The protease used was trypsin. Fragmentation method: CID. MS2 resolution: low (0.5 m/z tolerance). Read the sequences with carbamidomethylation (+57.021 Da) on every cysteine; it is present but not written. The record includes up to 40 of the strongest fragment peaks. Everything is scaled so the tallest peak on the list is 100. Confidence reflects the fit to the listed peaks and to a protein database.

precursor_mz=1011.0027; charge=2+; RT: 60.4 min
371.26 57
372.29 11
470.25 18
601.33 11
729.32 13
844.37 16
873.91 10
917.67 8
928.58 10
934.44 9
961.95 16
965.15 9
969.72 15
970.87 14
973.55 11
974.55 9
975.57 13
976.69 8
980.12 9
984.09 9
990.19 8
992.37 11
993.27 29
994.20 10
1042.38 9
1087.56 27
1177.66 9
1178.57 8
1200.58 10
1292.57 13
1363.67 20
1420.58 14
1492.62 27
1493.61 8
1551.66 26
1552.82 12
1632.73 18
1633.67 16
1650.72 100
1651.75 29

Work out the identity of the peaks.
371.26 y3 +PVR, 470.25 y4 +V, 601.33 y5 +M, 729.32 y7 +GA, 844.37 y8 +D, 973.55 y9 +E, 1087.56 y10 +N, 1200.58 y11 +L, 1363.67 y12 +Y, 1492.62 y13 +E, 934.44 b8, 1177.66 b10 +NE, 1292.57 b11 +D, 1420.58 b13 +GA, 1551.66 b14 +M, 1650.72 b15 +V, 1632.73 b15-H2O, 372.29 y3 iso1, 1178.57 b10 iso1, 1493.61 y13 iso1, 1552.82 b14 iso1, 1651.75 b15 iso1

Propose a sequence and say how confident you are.
TQVTVEYLNEDGAMVPVR - 99%

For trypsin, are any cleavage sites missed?
It has none.